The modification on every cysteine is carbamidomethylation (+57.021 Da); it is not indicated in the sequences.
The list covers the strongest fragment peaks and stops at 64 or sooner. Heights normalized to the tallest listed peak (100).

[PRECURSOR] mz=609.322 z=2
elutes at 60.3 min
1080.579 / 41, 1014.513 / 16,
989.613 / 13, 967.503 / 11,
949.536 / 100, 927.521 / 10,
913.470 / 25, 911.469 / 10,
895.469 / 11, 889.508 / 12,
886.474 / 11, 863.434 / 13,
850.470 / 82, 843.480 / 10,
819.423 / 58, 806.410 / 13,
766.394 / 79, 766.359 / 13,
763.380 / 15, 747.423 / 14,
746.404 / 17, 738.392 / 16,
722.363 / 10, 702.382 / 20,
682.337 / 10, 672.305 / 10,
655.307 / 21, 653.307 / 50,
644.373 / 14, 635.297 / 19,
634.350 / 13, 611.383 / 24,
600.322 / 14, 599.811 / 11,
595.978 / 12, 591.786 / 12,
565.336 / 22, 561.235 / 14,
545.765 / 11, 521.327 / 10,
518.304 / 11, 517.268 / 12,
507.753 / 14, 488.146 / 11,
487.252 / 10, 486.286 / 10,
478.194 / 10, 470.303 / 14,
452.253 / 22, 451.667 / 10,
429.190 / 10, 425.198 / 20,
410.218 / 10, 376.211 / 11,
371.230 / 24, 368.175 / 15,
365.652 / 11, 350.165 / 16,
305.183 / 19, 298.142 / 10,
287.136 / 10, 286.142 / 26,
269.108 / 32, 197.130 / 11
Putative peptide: HMVGIDIFTGK
How sure: very strong
Could also be: -
Mods: none | Theoretical neutral mass: 1216.6274 Da | Backbone bonds with an ion: 8 of 10 | Measured neutral mass: 1216.629 Da | Order not shown by the fragments: I5-D6, G10-K11
Fragment matches: [(949.536, "y9"), (850.470, "y8"), (766.394, "b7"), (653.307, "b6"), (1080.579, "y10"), (269.108, "b2"), (286.142, "int GID"), (913.470, "b8"), (452.253, "y4"), (565.336, "y5"), (425.198, "b4"), (305.183, "y3"), (635.297, "b6-H2O"), (350.165, "b3-H2O"), (1014.513, "b9"), (368.175, "b3"), (507.753, "b9^2"), (600.322, "precursor-H2O^2")]

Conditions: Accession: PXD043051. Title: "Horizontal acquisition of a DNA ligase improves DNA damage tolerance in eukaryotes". The sample was sourced from Adineta vaga. Recorded for this sample: material: whole animal soluble protein extract. Protein cleavage by trypsin. MS used: timsTOF Pro.